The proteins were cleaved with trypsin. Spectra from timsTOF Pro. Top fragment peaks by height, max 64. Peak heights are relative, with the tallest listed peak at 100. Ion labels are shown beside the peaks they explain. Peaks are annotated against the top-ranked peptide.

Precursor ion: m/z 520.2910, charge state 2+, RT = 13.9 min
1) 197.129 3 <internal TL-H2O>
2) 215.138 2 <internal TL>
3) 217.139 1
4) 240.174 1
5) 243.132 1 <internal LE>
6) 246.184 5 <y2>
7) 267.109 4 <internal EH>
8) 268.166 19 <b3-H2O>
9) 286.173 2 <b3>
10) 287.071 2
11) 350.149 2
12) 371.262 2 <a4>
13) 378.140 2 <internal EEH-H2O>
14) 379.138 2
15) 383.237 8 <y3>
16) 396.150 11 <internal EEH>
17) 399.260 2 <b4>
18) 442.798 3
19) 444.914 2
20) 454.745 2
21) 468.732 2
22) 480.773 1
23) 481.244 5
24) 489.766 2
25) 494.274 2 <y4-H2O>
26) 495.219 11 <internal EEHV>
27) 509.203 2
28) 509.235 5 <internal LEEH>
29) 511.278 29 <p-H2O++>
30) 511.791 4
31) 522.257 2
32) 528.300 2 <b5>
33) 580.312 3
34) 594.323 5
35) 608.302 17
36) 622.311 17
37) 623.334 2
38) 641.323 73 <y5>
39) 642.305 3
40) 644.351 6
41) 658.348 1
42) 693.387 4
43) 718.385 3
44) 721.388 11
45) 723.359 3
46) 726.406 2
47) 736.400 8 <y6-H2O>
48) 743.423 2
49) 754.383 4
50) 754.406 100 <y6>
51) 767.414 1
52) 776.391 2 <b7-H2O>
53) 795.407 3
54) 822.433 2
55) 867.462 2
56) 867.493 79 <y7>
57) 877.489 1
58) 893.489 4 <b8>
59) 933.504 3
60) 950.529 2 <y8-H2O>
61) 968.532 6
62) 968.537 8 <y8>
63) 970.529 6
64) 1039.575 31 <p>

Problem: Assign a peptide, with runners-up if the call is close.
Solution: ATLLEEHVK (very strong, 99%)

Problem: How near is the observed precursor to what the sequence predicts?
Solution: The m/z should be 520.2928 in theory, so the error is -3.4 ppm.

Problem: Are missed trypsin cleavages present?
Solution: There are none.

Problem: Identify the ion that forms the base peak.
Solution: Peak at m/z 754.406, assigned y6: the last 6 residues (LEEHVK), charge 1+.